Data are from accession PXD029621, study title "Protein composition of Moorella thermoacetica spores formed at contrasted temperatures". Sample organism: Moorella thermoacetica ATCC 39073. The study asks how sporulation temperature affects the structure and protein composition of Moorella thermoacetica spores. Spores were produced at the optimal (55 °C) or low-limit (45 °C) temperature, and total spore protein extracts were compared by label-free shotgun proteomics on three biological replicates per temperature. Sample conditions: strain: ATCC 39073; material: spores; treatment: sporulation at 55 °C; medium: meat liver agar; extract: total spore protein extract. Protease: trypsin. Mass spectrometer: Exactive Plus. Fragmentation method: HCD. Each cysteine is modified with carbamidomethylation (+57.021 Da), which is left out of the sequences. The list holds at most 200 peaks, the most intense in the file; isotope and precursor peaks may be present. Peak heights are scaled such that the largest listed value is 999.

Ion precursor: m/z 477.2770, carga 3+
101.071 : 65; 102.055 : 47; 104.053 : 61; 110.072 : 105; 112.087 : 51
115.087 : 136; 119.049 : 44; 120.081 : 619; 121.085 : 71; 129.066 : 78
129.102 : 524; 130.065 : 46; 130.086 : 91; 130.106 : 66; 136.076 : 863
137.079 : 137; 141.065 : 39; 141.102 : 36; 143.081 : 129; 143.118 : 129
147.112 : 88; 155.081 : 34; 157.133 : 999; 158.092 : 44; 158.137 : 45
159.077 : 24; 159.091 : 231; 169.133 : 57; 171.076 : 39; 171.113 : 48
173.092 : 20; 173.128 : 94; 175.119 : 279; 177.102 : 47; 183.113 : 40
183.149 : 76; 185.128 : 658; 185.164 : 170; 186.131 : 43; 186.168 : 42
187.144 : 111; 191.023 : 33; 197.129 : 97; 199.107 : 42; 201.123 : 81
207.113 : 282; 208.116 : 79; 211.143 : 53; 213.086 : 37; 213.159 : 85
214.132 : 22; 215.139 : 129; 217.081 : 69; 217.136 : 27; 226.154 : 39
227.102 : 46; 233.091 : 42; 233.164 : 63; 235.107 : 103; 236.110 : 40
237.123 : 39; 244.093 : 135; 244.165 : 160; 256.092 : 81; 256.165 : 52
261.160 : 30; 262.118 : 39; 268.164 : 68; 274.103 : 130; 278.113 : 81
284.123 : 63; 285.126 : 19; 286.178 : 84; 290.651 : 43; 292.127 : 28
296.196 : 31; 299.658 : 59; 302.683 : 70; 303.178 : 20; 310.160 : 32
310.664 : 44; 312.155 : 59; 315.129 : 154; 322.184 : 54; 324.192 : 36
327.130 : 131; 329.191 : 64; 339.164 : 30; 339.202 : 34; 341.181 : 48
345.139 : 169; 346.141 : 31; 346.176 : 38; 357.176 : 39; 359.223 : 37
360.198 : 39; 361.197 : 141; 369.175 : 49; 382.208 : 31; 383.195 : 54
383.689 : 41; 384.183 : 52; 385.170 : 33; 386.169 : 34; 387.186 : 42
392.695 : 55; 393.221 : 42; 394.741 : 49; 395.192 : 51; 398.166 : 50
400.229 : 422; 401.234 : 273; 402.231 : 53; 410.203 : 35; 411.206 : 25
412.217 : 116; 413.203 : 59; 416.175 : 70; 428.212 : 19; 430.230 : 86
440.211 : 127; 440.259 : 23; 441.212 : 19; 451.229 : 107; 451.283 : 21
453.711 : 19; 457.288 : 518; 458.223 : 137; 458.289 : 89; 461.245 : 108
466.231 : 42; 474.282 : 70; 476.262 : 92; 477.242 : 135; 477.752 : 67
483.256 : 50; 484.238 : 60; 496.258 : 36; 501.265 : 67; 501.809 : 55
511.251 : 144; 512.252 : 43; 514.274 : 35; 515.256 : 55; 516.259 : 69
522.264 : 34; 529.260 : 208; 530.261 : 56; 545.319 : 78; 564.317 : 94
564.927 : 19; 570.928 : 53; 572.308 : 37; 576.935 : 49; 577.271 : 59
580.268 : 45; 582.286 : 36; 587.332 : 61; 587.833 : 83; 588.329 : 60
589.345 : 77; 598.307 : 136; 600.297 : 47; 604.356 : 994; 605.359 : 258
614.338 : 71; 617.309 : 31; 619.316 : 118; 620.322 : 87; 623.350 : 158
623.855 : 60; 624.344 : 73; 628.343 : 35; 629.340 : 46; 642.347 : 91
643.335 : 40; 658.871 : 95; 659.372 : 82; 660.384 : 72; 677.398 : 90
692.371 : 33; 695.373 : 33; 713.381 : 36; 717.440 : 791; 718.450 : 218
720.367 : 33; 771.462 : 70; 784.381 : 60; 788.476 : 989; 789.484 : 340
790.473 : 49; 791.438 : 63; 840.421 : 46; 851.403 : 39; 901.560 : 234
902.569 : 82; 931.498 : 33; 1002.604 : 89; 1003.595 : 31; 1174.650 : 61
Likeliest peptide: LAAGDTLALFGRPK
Confidence: confident, 99%
Mods: none | Error: +0.2 ppm | Stretches of unproven order: G4-D5, G11-R12
Fragment ions:
| m/z | ion |
|---|---|
| 147.11 | y1 |
| 244.17 | y2 |
| 457.29 | y4 |
| 604.36 | y5 |
| 302.68 | y5^2 |
| 717.44 | y6 |
| 359.22 | y6^2 |
| 788.48 | y7 |
| 394.74 | y7^2 |
| 901.56 | y8 |
| 451.28 | y8^2 |
| 1002.60 | y9 |
| 501.81 | y9^2 |
| 1174.65 | y11 |
| 587.83 | y11^2 |
| 623.35 | y12^2 |
| 658.87 | y13^2 |
| 185.13 | b2 |
| 256.17 | b3 |
| 428.21 | b5 |
| 529.26 | b6 |
| 642.35 | b7 |
| 713.38 | b8 |
| 129.10 | y1-H2O |
| 130.09 | y1-NH3 |
| 226.15 | y2-H2O |
| 440.26 | y4-NH3 |
| 587.33 | y5-NH3 |
| 410.20 | b5-H2O |
| 511.25 | b6-H2O |
| 695.37 | b8-H2O |
| 157.13 | a2 |
| 501.27 | a6 |
| 101.07 | internal AG-CO |
| 115.09 | internal AA-CO |
| 129.07 | internal AG |
| 143.08 | internal AA |
| 187.14 | internal TL-CO |
| 197.13 | internal TL-H2O |
| 214.13 | internal GR |
| 215.14 | internal TL |
| 217.08 | internal DT |
| 233.16 | internal LF-CO |
| 244.09 | internal AGD |
| 256.09 | internal GDT-H2O |
| 261.16 | internal LF |
| 268.16 | internal TLA-H2O |
| 274.10 | internal GDT |
| 286.18 | internal TLA |
| 315.13 | internal AAGD |
| 345.14 | internal AGDT |
| 361.20 | internal FGR |
| 387.19 | internal GDTL |
| 474.28 | internal LFGR |
| 112.09 | immonium R-NH3 |
| 120.08 | immonium F |
| 121.09 | immonium F M+1 |
| 130.11 | y1-H2O M+1 |
| 158.14 | a2 M+1 |
| 186.13 | b2 M+1 |
| 346.14 | internal AGDT M+1 |
| 458.29 | y4 M+1 |
| 512.25 | b6-H2O M+1 |
| 530.26 | b6 M+1 |
| 588.33 | y11^2 M+1 |
| 605.36 | y5 M+1 |
| 623.86 | y12^2 M+1 |
| 659.37 | y13^2 M+1 |
| 718.45 | y6 M+1 |
| 789.48 | y7 M+1 |
| 902.57 | y8 M+1 |